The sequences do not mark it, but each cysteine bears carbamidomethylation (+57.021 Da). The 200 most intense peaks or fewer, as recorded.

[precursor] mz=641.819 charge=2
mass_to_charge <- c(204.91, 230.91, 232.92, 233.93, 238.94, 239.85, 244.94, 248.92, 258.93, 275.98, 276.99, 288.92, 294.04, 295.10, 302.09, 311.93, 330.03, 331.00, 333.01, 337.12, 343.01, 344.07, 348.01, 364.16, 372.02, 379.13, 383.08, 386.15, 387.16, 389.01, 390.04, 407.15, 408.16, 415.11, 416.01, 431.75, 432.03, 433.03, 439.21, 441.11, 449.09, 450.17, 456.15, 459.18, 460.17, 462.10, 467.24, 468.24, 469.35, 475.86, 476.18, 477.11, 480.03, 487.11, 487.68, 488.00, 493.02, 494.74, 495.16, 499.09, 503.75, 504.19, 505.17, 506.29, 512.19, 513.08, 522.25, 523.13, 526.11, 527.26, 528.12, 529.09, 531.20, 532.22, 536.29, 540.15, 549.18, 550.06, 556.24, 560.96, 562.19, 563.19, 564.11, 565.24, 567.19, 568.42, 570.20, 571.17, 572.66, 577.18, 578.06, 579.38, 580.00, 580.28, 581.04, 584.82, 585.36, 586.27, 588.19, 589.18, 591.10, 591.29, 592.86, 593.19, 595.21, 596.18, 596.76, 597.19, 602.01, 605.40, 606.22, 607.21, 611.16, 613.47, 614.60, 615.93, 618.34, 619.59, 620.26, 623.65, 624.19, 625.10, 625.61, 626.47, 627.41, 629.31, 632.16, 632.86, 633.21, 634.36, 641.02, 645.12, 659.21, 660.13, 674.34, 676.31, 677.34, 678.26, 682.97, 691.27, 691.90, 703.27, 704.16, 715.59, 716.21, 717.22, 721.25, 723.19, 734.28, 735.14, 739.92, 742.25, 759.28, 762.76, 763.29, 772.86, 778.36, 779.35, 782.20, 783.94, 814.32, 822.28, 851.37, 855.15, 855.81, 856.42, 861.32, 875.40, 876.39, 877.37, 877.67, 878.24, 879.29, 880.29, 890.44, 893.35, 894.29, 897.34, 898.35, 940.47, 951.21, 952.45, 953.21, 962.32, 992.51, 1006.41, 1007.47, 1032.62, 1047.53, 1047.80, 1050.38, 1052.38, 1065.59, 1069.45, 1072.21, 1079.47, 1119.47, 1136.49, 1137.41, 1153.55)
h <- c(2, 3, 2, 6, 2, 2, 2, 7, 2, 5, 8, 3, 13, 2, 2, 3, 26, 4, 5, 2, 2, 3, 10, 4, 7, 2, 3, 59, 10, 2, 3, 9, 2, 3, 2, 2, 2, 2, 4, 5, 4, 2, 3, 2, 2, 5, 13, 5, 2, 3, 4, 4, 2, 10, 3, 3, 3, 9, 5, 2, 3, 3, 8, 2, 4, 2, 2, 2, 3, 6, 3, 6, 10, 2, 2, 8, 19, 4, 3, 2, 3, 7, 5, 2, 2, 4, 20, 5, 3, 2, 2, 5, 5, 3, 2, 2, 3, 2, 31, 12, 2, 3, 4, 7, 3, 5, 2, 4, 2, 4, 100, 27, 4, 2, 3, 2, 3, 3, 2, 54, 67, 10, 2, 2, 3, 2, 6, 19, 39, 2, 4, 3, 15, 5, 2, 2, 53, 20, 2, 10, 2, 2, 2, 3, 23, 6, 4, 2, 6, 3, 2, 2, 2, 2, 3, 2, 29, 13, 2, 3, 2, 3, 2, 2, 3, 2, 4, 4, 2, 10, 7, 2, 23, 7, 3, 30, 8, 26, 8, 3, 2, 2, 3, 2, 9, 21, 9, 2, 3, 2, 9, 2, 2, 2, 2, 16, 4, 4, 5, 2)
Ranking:
1. EFLDTAGYPAAK	0.99
Mods: none; Matched intensity: 45%; Source protein: tRNA threonylcarbamoyladenosine biosynthesis protein TsaE (tsaE, A0A7Y2W406); Observed mass: 1281.623 Da; Order not fixed by the main ion series: A6-G7, P9-K12
Peak assignments:
b2: 276.99
y4: 386.15
y4 isotope: 387.16
b4-18: 487.11
y10-18^2: 494.74
b4: 505.17
b4 isotope: 506.29
y5-18: 531.20
y5: 549.18
y5 isotope: 550.06
b5-18: 588.19
b5-18 isotope: 589.18
y6 or b5: 606.22
precursor-18^2: 633.21
b6-18: 659.21
b6-18 isotope: 660.13
y7: 677.34
y7 isotope: 678.26
b7-18: 716.21
b7-18 isotope: 717.22
b7: 734.28
b7 isotope: 735.14
y8: 778.36
y8 isotope: 779.35
y9-18: 875.40
b8-18: 879.29
b8-18 isotope: 880.29
y9: 893.35
y9 isotope: 894.29
b8: 897.34
b8 isotope: 898.35
y10: 1006.41
y10 isotope: 1007.47
y11: 1153.55

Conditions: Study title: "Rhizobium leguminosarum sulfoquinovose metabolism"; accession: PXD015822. This one is from Rhizobium cf. leguminosarum. Recorded for this sample: material: whole cell lysate; treatment: sulfoquinovose. The protein sample was treated with trypsin for digestion. Fragmentation was carried out by CID, with LTQ Orbitrap Elite as the instrument. MS2 resolution: low (0.5 m/z tolerance).